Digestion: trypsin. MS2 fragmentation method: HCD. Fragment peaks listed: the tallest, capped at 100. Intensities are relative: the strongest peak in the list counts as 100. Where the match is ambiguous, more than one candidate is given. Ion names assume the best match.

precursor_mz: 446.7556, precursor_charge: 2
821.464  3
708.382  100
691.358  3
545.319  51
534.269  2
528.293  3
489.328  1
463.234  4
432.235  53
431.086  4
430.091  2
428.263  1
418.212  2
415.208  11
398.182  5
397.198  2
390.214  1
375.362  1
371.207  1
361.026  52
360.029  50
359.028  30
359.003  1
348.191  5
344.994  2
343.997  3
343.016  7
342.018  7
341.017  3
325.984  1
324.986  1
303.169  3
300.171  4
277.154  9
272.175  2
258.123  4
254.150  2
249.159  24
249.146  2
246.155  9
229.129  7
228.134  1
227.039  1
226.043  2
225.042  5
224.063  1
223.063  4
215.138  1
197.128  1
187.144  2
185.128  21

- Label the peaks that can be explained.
  185.128 is b2, 229.129 is y2-NH3, 246.155 is y2, 249.159 is internal LY-CO, 258.123 is internal WA, 272.175 is internal LW-CO, 277.154 is internal LY, 300.171 is internal LW, 348.191 is b3, 371.207 is internal LWA, 415.208 is y3-NH3, 432.235 is y3, 463.234 is internal YLW, 528.293 is y4-NH3, 534.269 is internal YLWA, 545.319 is y4, 691.358 is y5-NH3, 708.382 is y5, 821.464 is y6

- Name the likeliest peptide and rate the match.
  1. ALYLWAR: very high